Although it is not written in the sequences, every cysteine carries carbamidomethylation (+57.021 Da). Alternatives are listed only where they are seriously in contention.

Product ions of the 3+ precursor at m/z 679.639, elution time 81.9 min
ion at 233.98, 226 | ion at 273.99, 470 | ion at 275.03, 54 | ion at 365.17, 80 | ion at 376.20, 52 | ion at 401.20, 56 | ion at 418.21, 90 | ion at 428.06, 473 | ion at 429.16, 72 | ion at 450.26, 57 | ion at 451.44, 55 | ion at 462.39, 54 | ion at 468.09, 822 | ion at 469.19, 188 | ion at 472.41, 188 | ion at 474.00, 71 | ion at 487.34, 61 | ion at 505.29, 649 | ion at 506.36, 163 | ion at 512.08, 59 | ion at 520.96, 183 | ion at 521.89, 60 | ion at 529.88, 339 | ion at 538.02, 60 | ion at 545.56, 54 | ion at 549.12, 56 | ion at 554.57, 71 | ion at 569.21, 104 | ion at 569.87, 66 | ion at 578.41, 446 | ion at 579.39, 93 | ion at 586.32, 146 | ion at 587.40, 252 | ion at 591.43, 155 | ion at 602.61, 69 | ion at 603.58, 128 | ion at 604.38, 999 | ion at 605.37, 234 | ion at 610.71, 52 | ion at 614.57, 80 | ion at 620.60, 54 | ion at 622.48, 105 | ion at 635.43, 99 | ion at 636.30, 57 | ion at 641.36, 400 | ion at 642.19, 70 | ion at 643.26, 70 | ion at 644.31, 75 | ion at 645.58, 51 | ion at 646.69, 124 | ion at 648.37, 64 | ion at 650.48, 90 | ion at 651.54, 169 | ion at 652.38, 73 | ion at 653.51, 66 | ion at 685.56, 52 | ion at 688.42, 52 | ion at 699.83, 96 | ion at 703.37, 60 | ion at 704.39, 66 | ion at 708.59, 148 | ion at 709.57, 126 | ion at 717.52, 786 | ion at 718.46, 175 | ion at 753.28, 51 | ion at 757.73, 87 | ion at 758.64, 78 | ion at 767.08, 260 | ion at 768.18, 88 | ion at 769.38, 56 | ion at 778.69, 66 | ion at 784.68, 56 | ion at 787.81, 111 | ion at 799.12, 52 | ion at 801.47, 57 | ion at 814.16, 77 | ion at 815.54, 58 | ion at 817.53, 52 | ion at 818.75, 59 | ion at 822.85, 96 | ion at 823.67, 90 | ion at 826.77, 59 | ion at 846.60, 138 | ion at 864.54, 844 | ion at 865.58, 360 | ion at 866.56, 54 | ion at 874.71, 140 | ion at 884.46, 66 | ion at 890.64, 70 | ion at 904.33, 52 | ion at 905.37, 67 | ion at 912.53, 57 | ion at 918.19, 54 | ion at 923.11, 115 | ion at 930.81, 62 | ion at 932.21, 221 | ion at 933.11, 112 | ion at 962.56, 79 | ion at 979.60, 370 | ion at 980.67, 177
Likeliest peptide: DGGYAWEIKDFLVSQDR + a calcium ion in place of two protons (+37.947 Da) (site open)
Chance of being right: 0.90
Next best: -
Observed mass: 2035.895 Da
Peak annotations: [(418.21, "y3"), (505.29, "y4"), (604.38, "y5"), (864.54, "y7"), (979.60, "y8"), (822.85, "y13^2"), (603.58, "y14^3"), (641.36, "y16^3"), (529.88, "b9^2"), (587.40, "b10^2"), (767.08, "b13^2"), (874.71, "b15^2"), (932.21, "b16^2"), (401.20, "y3-NH3"), (487.34, "y4-H2O"), (586.32, "y5-H2O"), (520.96, "b9-H2O^2"), (578.41, "b10-H2O^2"), (708.59, "b12-H2O^2"), (923.11, "b16-H2O^2"), (365.17, "a4"), (717.52, "y6 or b12^2"), (506.36, "y4 iso1"), (605.37, "y5 iso1"), (865.58, "y7 iso1"), (980.67, "y8 iso1")]

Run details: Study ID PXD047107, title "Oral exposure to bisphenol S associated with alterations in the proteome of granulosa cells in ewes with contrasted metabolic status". Species: Ovis aries. Sample details: strain: Ile-de-France; material: granulosa cells from preovulatory follicles; fraction: gel band 3. Peptides were produced with trypsin as the protease. These spectra were measured on LTQ Orbitrap Velos. MS2 resolution: low (0.5 m/z tolerance).